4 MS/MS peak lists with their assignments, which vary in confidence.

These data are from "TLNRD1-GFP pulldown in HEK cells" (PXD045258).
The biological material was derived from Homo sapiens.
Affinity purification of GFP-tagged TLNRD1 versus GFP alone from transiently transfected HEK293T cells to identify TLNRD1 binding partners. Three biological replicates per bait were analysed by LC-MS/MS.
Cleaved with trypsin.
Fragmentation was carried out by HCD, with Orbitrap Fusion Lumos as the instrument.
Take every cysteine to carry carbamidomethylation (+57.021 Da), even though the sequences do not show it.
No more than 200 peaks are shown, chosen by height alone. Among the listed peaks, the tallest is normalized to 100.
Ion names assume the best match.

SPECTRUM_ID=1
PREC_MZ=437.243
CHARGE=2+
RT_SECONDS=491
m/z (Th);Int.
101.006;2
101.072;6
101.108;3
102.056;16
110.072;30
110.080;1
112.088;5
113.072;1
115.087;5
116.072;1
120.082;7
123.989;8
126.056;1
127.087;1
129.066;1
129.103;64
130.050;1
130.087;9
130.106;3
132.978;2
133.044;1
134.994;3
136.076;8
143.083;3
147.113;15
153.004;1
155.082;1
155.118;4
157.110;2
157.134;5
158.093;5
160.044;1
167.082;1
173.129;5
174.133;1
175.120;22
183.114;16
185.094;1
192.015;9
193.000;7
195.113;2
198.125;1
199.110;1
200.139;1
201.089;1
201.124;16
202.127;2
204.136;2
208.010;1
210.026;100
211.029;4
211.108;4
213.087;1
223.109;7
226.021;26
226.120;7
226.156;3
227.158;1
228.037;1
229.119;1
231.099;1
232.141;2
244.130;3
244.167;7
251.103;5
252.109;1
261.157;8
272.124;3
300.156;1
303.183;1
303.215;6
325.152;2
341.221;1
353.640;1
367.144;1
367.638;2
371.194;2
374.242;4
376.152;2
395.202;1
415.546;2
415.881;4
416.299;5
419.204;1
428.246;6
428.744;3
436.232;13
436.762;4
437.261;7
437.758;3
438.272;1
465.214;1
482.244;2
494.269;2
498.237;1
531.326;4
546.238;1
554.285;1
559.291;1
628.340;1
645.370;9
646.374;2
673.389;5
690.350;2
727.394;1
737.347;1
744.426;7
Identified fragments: 175.12 y1 +R | 303.22 y2 +K | 416.30 y3 +L | 531.33 y4 +D | 645.37 y5 +N | 229.12 b2 +EV | 157.11 y1-H2O | 158.09 y1-NH3 | 628.34 y5-NH3 | 211.11 b2-H2O | 325.15 b3-H2O | 102.06 a1 | 201.12 a2 | 101.11 Imm-K | 112.09 Imm-R-NH3 | 202.13 a2 13C | 646.37 y5 13C
Sequence: EVNDLKR
Reliability: 99%
Could also be: none
Order not shown by the fragments: E1-V2

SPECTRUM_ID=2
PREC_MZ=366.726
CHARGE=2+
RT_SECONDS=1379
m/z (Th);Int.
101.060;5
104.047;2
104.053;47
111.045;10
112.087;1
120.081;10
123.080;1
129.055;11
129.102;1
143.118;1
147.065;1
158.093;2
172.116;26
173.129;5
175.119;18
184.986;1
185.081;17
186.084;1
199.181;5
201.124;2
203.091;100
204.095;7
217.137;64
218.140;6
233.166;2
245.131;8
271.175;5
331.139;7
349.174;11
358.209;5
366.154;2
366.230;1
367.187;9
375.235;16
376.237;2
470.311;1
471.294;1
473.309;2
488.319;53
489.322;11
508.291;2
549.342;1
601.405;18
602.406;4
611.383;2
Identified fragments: 488.32 y5 | 601.41 y6 +L | 245.13 b2 +ML | 129.10 y1-H2O | 201.12 y2-NH3 | 271.18 y3-H2O | 471.29 y5-NH3 | 217.14 a2 | 358.21 precursor-NH3^2 | 104.05 Imm-M | 218.14 a2 13C | 489.32 y5 13C | 602.41 y6 13C
Sequence: MLKAAAK
Reliability: 65%
Could also be: none

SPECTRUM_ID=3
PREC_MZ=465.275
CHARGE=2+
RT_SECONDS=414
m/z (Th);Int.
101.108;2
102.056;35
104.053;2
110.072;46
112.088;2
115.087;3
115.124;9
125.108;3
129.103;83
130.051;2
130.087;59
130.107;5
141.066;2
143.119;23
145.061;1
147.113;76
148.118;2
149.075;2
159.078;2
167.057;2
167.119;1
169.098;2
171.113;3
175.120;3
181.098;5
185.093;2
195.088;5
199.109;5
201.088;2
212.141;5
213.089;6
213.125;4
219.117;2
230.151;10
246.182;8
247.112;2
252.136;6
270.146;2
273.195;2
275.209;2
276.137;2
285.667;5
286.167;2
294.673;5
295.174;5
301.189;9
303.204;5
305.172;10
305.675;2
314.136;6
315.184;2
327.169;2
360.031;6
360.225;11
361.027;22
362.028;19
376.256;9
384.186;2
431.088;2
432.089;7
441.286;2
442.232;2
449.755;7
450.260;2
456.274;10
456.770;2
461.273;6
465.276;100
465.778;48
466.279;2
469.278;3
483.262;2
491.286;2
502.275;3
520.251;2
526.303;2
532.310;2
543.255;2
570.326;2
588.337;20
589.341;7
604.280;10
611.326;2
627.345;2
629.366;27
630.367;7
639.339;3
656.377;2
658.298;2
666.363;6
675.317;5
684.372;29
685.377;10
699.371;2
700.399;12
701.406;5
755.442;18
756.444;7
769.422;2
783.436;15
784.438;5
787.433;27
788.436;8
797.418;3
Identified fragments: 147.11 y1 +K | 246.18 y2 +V | 360.23 y3 +N | 442.23 b4 | 570.33 b5 +K | 285.67 b5^2 | 684.37 b6 +N | 783.44 b7 +V | 129.10 y1-H2O | 130.09 y1-NH3 | 327.17 b3-H2O | 666.36 b6-H2O | 102.06 a1 | 656.38 a6 | 755.44 a7 | 456.27 precursor-H2O^2 | 465.28 precursor^2 | 441.29 internal SKPK | 101.11 Imm-K | 130.11 y1-H2O 13C | 148.12 y1 13C | 286.17 b5^2 13C | 465.78 precursor^2 13C | 466.28 precursor^2 13C2 | 685.38 b6 13C | 756.44 a7 13C | 784.44 b7 13C
Sequence: ESKPKNVK
Reliability: 85%
Could also be: none
Order not shown by the fragments: E1-P4

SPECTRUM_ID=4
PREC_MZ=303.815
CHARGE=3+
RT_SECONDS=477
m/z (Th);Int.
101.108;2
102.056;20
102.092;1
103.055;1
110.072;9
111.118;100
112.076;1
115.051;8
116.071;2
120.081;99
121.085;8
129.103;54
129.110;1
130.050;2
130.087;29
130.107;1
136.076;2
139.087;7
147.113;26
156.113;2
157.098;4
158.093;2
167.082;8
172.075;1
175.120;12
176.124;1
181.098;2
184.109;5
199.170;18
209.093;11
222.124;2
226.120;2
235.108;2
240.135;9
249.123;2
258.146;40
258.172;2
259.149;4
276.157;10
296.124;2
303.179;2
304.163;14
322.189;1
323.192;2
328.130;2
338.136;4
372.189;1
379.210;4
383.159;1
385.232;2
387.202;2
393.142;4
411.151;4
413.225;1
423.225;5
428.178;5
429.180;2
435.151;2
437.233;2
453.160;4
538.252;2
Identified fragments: 147.11 y1 +K | 276.16 y2 +E | 423.23 y3 +F | 538.25 y4 +D | 372.19 b3 +NKE | 129.10 y1-H2O | 130.09 y1-NH3 | 258.15 y2-H2O | 226.12 b2-NH3 | 235.11 b4-H2O^2 | 101.11 Imm-K | 102.06 Imm-E | 120.08 Imm-F | 121.09 Imm-F 13C | 259.15 y2-H2O 13C
Sequence: NKEDFEK
Reliability: 90%
Could also be: none
Order not shown by the fragments: N1-E3